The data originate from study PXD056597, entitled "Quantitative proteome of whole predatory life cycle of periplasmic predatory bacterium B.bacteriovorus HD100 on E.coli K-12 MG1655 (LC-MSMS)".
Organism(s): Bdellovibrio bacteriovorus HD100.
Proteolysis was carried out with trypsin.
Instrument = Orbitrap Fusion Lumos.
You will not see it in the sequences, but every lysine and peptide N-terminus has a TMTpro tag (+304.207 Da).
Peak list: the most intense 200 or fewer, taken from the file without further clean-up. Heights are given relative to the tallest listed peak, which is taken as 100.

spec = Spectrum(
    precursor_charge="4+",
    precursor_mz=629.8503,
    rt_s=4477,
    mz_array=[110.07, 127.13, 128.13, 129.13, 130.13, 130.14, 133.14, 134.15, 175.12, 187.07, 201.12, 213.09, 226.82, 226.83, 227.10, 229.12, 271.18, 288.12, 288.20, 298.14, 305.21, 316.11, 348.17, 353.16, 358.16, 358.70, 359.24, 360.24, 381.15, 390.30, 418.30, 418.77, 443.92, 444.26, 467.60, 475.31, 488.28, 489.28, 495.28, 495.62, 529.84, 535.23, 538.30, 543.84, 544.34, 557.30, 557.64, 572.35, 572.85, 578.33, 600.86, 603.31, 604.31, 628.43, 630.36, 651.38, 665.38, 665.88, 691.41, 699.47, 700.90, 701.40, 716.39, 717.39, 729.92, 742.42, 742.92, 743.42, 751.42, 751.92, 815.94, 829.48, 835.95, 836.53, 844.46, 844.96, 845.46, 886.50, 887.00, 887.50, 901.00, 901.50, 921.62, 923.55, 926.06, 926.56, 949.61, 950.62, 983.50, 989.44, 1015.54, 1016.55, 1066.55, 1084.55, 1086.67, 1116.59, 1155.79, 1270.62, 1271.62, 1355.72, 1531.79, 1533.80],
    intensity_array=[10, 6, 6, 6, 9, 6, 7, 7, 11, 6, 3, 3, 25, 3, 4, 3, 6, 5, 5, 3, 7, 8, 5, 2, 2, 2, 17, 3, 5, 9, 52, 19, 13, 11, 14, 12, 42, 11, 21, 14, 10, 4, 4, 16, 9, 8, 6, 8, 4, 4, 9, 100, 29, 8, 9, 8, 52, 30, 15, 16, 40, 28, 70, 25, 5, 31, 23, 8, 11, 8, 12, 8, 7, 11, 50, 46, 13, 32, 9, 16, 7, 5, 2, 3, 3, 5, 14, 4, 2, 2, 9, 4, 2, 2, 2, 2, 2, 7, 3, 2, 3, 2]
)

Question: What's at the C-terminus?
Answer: Arginine, symbol R.

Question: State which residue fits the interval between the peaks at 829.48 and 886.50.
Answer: Taking the difference yields 57.02, in agreement with glycine (G), residue mass 57.02.

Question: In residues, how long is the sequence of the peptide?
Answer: The peptide has 21 residues.

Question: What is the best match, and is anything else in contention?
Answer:
1) IPIAHLHGGEATEGLIDEAIR	99%

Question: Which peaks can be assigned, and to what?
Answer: 175.12 y1 | 288.20 y2 | 359.24 y3 | 488.28 y4 | 603.31 y5 | 716.39 y6 | 358.70 y6++ | 829.48 y7 | 886.50 y8 | 1015.54 y9 | 1116.59 y10 | 418.30 b1 | 699.47 b4 | 836.53 b5 | 418.77 b5++ | 949.61 b6 | 475.31 b6++ | 1086.67 b7 | 543.84 b7++ | 572.35 b8++ | 600.86 b9++ | 665.38 b10++ | 443.92 b10+++ | 700.90 b11++ | 467.60 b11+++ | 751.42 b12++ | 815.94 b13++ | 844.46 b14++ | 901.00 b15++ | 271.18 y2-NH3 | 742.42 b12-H2O++ | 390.30 a1 | 921.62 a6 | 187.07 internal GE | 201.12 internal ID-CO | 229.12 internal ID | 288.12 internal TEG | 316.11 internal DEA | 358.16 internal IDE | 381.15 internal HGGE | 110.07 imm H | 305.21 intact tag | 127.13 reporter | 128.13 reporter | 129.13 reporter | 130.13 reporter | 130.14 reporter | 133.14 reporter | 134.15 reporter | 360.24 y3 isotope | 444.26 b10+++ isotope | 489.28 y4 isotope | 544.34 b7++ isotope | 572.85 b8++ isotope | 604.31 y5 isotope | 665.88 b10++ isotope | 701.40 b11++ isotope | 717.39 y6 isotope | 742.92 b12-H2O++ isotope | 743.42 b12-H2O++ 2nd isotope | 751.92 b12++ isotope | 844.96 b14++ isotope | 845.46 b14++ 2nd isotope | 887.50 y8 isotope | 901.50 b15++ isotope | 950.62 b6 isotope | 1016.55 y9 isotope

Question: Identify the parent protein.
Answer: Putative UDP-N-acetylglucosamine-2-epimerase NeuC (neuC, Q6MMF3), residues 120 to 140.

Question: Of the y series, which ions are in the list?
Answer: y1, y2, y3, y4, y5, y6, y7, y8, y9 and y10.

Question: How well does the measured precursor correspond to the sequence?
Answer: A theoretical m/z of 629.8503 puts the error at +0.1 ppm.